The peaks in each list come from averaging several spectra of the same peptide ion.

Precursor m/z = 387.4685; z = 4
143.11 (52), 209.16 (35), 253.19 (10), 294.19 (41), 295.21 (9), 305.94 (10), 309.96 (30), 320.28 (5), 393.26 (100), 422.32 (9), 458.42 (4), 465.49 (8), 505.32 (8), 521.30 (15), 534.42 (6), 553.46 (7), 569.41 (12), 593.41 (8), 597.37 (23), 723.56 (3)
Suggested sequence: HVGVM[+15.9949]GLGGLGHVAVK (fairly confident)
Explained intensity: 61% | Backbone bonds with an ion: 6 of 15 | Order not shown by the fragments: H1-G3, M5-G6, L7-G9, H12-K16
Assignments:
209.16 a2
294.19 b3
305.94 y6++
393.26 b4
553.46 y5
569.41 a6 or y12-NH3++
593.41 y6-NH3
597.37 b6
723.56 y7

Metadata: Source organism: Zea mays. Fragmentation technique: HCD. Low-resolution MS/MS; allow 0.5 m/z on fragment masses.